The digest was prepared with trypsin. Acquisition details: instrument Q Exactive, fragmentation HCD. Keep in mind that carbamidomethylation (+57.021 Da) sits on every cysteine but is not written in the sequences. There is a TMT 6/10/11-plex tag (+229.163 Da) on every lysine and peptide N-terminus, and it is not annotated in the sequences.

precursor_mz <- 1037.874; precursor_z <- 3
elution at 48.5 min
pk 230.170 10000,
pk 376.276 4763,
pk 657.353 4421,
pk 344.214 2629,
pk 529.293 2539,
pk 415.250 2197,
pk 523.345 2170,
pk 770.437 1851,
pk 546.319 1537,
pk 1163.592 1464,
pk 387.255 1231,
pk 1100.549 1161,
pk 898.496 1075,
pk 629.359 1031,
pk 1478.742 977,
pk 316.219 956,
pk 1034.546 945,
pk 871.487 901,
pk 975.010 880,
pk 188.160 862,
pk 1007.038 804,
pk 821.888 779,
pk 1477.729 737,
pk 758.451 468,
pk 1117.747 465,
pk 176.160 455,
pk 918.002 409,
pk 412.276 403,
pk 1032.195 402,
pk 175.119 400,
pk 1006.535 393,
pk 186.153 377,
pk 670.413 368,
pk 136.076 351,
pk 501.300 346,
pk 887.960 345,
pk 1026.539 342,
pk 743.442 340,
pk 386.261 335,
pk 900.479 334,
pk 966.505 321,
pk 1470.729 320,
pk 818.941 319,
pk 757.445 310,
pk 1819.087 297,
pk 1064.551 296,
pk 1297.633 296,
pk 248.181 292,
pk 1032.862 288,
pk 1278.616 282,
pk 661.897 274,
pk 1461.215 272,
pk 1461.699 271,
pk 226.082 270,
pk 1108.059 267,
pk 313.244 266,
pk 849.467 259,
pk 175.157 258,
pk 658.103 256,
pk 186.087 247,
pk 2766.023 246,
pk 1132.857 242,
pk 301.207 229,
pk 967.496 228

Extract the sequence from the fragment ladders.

The precursor ion (m/z 1037.874, charge 3+) has a neutral mass of 3110.600 Da.

Here is the y series, read from the C-terminus and starting from water plus a proton (19.018):
y1 376.276: +357.258 = K(+229.16)
y2 523.345: +147.069 = F
y3 670.413: +147.068 = F
y4 757.445: +87.032 = S
y5 871.487: +114.042 = N
y6 1034.546: +163.059 = Y
y7 1163.592: +129.046 = E
y8 1278.616: +115.024 = D
From the last y ion to the intact peptide (MH+): 1832.99 = an unresolved gap

Start at 1.007 (a proton) and follow the b series from the N-terminus:
b1 344.214: +343.207 = N with the terminal +229.16
b2 415.250: +71.036 = A
b3 529.293: +114.043 = N
b4 657.353: +128.060 = Q
b5 770.437: +113.084 = L/I
b6 898.496: +128.059 = Q
b8 1100.549: +202.053 = perhaps D + S (order unknown)

The complement of y 1278.616 lies 733.45 from b 1100.549: an unresolved gap

These steps get as far as NANQLQ[202.053 Da][733.45 Da]DEYNSFFK, leaving the gaps open. L = Leu or Ile.

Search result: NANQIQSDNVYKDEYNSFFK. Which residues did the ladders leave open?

202.053 = SD (calculated 202.059)
733.45 = NVYK[TMT6plex] (calculated 733.433)
The whole peptide comes to 3110.592 Da, against 3110.600 measured.

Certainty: 99%
Fragment annotation:
whole tag	230.170
y1	376.276
b4	657.353
b1	344.214
b3	529.293
b2	415.250
y2	523.345
b5	770.437
y7	1163.592
a2	387.255
b8	1100.549
b6	898.496
a4	629.359
a1	316.219
y6	1034.546
y5	871.487
b13^2	975.010
y12^2 iso1	1007.038
prec-17^3	1032.195
y12^2	1006.535
y3	670.413
Y immonium	136.076
a3	501.300
b13-17^2	966.505
y4	757.445
y8	1278.616
int(AN)	186.087